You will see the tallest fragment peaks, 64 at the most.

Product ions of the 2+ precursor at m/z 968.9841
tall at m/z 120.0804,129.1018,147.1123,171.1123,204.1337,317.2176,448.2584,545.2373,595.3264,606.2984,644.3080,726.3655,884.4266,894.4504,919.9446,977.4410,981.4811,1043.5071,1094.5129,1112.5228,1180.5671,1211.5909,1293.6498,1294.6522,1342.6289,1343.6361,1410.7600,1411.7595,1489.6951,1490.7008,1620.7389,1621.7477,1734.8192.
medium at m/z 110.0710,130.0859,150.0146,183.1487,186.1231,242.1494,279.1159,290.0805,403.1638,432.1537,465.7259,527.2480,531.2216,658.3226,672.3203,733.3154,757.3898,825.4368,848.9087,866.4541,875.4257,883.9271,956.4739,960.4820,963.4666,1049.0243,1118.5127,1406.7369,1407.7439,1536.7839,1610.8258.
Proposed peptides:
- VAAC(cam)ELLHSMVMFMLGK 99%
PTMs: carbamidomethylation on C4
Formula: C85H141N21O22S4
Theoretical neutral mass: 1935.9443 Da
Mass error: +4.8 ppm
Intensity explained: 72%
Bonds covered: 14 of 16
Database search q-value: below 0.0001
Species: Homo sapiens
Peak assignments:
imm(H): 110.0710
imm(F): 120.0804
y1-H2O+: 129.1018
y1-NH3+: 130.0859
y1+: 147.1123
b2+: 171.1123
y2-H2O+: 186.1231
y2+: 204.1337
b3+: 242.1494
int(MF): 279.1159
int(C(cam)E): 290.0805
y3+: 317.2176
int(C(cam)EL): 403.1638
int(AAC(cam)E): 432.1537
y4+: 448.2584
b5+: 531.2216
y5+: 595.3264
b11++: 606.2984
b6+: 644.3080
y6+: 726.3655
b7+: 757.3898
y7+: 825.4368
a8+: 866.4541
y15++: 883.9271
b8+: 894.4504
y8+: 956.4739
b9-H2O+: 963.4666
b9+: 981.4811
y9+: 1043.5071
b10-H2O+: 1094.5129
b10+: 1112.5228
y10+: 1180.5671
b11+: 1211.5909
y11+: 1293.6498
y11+ isotope: 1294.6522
b12+: 1342.6289
b12+ isotope: 1343.6361
y12+: 1406.7369
y12+ isotope: 1407.7439
b13+: 1489.6951
b13+ isotope: 1490.7008
b14+: 1620.7389

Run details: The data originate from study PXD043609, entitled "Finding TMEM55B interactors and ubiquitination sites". Source species: Homo sapiens. Sample details: strain: U2OS; material: cells; genotype: overexpression of TMEM55B-GFP; extract: GFP immunoprecipitation, gel bands. Protease: trypsin. The instrument in this experiment was Orbitrap Fusion Lumos; ions were fragmented by HCD.